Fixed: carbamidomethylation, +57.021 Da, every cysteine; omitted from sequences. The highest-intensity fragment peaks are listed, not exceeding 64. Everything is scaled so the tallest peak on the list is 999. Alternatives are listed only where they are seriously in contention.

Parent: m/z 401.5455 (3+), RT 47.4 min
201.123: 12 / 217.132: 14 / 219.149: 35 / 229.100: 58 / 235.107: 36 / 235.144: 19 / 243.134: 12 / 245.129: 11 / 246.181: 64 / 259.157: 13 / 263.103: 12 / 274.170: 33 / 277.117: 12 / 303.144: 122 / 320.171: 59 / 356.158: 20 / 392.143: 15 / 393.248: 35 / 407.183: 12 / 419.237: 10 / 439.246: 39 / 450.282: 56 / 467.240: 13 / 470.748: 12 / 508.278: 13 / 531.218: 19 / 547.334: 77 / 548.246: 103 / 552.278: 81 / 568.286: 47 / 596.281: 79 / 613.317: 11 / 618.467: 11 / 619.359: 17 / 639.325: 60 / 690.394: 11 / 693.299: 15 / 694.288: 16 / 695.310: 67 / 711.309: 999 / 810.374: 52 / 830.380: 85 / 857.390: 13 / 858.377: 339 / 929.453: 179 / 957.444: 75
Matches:
1. VYRFEDFVK (confidence 90%)
PTMs: none
Elemental formula: C58H83N13O15
Monoisotopic mass: 1201.6132 Da
Error: +1.3 ppm
Explained intensity: 18%
Bonds covered: 6 of 8
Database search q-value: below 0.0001
Measured neutral mass: 1201.615 Da
Residues whose order the peaks leave open: F4-E5, V8-K9
Assignments: 246.18 -> y2+; 393.25 -> y3+; 508.28 -> y4+; 470.75 -> y7++; 552.28 -> y8++; 419.24 -> b3+; 810.37 -> b6+; 957.44 -> b7+; 245.13 -> b2-H2O+; 235.14 -> a2+; 929.45 -> a7+

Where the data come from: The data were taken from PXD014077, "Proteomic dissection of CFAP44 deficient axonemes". The sample is from Leishmania mexicana MHOM/GT/2001/U1103. Experimental condition: strain: MHOM/GT/2001/U1103 Cas9 T7; material: flagellar skeletons (axonemes) of promastigotes; genotype: parental (Cas9 T7); extract: detergent- and salt-insoluble flagellar skeleton fraction. The digestion used trypsin. MS instrument: Q Exactive | fragmentation: HCD.